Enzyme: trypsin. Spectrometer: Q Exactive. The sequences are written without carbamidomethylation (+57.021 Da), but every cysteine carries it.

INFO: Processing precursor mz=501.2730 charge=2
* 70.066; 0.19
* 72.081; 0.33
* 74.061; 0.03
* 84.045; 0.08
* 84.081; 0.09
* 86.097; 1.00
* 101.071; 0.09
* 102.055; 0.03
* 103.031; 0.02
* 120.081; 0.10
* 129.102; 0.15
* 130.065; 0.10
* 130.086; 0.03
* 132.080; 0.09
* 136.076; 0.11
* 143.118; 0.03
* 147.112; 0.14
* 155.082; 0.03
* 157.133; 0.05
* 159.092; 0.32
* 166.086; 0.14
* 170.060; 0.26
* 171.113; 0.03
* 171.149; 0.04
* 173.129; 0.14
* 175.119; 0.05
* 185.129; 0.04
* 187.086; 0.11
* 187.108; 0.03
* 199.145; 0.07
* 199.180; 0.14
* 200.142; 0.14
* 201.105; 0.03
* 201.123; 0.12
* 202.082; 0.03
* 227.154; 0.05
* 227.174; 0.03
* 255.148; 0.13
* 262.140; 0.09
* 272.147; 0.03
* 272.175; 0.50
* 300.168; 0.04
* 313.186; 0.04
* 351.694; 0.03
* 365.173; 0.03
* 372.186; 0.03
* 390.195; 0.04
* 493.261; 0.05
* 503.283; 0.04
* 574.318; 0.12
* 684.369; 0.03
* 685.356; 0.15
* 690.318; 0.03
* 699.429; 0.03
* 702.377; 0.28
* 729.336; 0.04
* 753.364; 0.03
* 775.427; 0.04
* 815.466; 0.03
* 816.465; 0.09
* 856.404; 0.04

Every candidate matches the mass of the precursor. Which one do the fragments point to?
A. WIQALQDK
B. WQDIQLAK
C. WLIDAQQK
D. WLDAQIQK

A: WIQALQDK.

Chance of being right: 99%
Fragment assignments: y1 147.11 | y2 262.14 | y3 390.20 | y4 503.28 | y5 574.32 | y6 702.38 | y6^2 351.69 | y7 815.47 | b2 300.17 | y1-18 129.10 | y1-17 130.09 | y3-18 372.19 | y6-18 684.37 | y6-17 685.36 | a2 272.18 | int. AL-28 157.13 | int. AL 185.13 | int. IQA 313.19 | imm Q-17 84.05 | imm K-17 84.08 | imm L/I 86.10 | imm Q 101.07 | imm W 159.09